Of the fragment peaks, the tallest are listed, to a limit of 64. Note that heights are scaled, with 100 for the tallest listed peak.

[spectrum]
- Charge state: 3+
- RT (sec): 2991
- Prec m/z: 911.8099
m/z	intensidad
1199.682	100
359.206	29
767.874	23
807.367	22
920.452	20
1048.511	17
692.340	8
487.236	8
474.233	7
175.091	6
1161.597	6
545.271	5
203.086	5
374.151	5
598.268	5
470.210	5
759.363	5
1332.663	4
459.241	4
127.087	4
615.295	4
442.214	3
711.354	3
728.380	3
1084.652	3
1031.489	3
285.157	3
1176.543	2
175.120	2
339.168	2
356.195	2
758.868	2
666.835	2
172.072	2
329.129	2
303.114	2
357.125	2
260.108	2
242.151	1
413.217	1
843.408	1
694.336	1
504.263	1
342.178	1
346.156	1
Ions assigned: [(175.12, "y1 +R"), (359.21, "y3 +PS"), (474.23, "y4 +D"), (545.27, "y5 +A"), (692.34, "y6 +F"), (807.37, "y7 +D"), (920.45, "y8 +I"), (1048.51, "y9 +Q"), (1161.60, "y10 +L"), (1332.66, "y12 +GN"), (666.84, "y12++"), (767.87, "y14++ +AM"), (1199.68, "b11"), (342.18, "y3-NH3"), (1031.49, "y9-NH3"), (758.87, "y14-H2O++"), (759.36, "y14-NH3++"), (172.07, "internal-GN"), (175.09, "internal-MA-CO"), (203.09, "internal-MA"), (242.15, "internal-IQ"), (260.11, "internal-AMG"), (285.16, "internal-GNL"), (303.11, "internal-MGN"), (356.20, "internal-NLQ"), (374.15, "internal-AMGN"), (413.22, "internal-GNLQ")]
Match: NTIQSIMAIVKAMGNLQIDFADPSR
Estimated probability: 0.90
Bond coverage: 11 of 24
Protein match: Guanine nucleotide-binding protein G(i) subunit alpha-2 (GNAI2, P04899)
Position in protein: 76-100
Protein's organism: Homo sapiens
Neutral mass: 2732.408 Da
Order taken from the database: N1-K11, A12-M13, G14-N15, P23-S24

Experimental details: Species: Homo sapiens. Spectra were acquired by HCD fragmentation.